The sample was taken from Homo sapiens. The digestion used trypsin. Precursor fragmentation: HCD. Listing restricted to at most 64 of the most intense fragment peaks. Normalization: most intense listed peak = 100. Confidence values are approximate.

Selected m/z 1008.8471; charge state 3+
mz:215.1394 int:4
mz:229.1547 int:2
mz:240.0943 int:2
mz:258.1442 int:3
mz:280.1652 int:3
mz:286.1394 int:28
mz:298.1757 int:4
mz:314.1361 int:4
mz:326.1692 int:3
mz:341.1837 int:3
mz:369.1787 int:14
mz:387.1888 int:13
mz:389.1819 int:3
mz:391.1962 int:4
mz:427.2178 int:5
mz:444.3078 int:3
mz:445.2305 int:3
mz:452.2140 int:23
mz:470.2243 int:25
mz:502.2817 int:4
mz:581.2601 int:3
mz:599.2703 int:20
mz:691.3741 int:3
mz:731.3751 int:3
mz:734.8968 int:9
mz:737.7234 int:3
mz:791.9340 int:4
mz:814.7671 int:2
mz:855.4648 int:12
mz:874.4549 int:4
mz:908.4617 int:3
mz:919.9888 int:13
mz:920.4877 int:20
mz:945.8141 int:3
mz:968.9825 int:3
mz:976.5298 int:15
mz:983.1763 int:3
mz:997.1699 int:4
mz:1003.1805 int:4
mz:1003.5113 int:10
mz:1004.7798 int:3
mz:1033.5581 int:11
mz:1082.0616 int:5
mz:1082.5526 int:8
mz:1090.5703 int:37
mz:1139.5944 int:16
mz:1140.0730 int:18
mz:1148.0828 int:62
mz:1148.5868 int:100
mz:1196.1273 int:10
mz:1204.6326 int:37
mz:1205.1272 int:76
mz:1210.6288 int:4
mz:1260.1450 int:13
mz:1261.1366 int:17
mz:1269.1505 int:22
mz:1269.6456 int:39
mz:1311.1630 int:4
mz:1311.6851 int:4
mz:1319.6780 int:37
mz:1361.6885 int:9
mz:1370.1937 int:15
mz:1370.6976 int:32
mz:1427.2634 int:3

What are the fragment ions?
444.3078 -> y3 +LRR | 502.2817 -> y8(2+) | 691.3741 -> y11(2+) +SYK | 734.8968 -> y12(2+) +S | 855.4648 -> y14(2+) +QI | 919.9888 -> y15(2+) +E | 976.5298 -> y16(2+) +I | 1033.5581 -> y17(2+) +N | 1090.5703 -> y18(2+) +N | 1148.0828 -> y19(2+) +D | 1204.6326 -> y20(2+) +I | 1269.1505 -> y21(2+) +E | 1319.6780 -> y22(2+) +T | 1370.1937 -> y23(2+) +T | 286.1394 -> b2 +[Carbamyl]-EL | 387.1888 -> b3 +T | 1082.0616 -> y18-NH3(2+) | 1196.1273 -> y20-NH3(2+) | 1260.1450 -> y21-H2O(2+) | 1311.1630 -> y22-NH3(2+) | 1361.6885 -> y23-NH3(2+) | 369.1787 -> b3-H2O | 470.2243 -> b4-H2O | 599.2703 -> b5-H2O | 258.1442 -> a2 | 1003.1805 -> p-NH3(3+) | 215.1394 -> internal LT | 445.2305 -> internal LTTE | 920.4877 -> y15(2+) isotope | 1003.5113 -> p-NH3(3+) isotope | 1148.5868 -> y19(2+) isotope | 1205.1272 -> y20(2+) isotope | 1269.6456 -> y21(2+) isotope | 1370.6976 -> y23(2+) isotope

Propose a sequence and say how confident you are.
[Carbamyl]-ELTTEIDNNIEQISSYKSEITELRR (almost certain)